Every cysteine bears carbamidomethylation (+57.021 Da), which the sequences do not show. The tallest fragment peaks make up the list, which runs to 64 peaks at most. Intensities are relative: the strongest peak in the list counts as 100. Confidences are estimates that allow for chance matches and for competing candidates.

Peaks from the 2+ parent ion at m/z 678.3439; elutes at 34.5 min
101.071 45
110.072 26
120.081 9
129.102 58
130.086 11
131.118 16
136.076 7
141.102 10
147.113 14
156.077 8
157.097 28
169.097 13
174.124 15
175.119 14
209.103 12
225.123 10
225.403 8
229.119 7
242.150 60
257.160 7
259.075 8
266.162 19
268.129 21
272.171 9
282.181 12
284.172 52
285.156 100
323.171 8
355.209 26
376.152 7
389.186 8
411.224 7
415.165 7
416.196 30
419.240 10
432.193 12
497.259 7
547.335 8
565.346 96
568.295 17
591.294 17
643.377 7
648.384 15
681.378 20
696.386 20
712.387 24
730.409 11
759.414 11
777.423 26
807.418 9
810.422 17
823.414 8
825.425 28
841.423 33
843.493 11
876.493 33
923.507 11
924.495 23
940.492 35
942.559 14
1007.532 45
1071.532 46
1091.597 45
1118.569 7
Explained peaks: y1 147.113 | y2 284.172 | y3 355.209 | y5 565.346 | y6 712.387 | y7 841.423 | y8 940.492 | y9 1071.532 | b1 157.097 | b2 285.156 | b3 416.196 | y1-NH3 130.086 | y2-H2O 266.162 | y6-CH4SO 648.384 | y7-CH4SO 777.423 | y7-H2O 823.414 | y8-CH4SO 876.493 | y9-CH4SO 1007.532 | y10-H2O(2+) 591.294 | b2-NH3 268.129 | b4-H2O 497.259 | a1 129.102 | a2 257.160 | internal-AH 209.103 | internal-VE 229.119 | internal-PLA 282.181 | internal-VEM[Oxidation] 376.152 | internal-PLAH 419.240 | imm Q 101.071 | imm H 110.072
Rank 1: [Carbamyl]-LQMVEM[Oxidation]PLAHK [tentative, 50%]; else [Carbamyl]-LQM[Oxidation]VEMPLAHK [speculative, 35%]
Same sequence; the site is what is uncertain.
Protein match: Serpin H1 (Serpinh1, P19324)
Position in protein: 252-262

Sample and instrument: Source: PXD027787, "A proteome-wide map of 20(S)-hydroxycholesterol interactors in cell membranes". Sample: Mus musculus. Sample details: strain: NIH3T3; material: cell lysate; extract: biotinylated 20(S)-hydroxycholesterol probe pulldown. Digestion was done with trypsin. The technique used to fragment the peptides was HCD.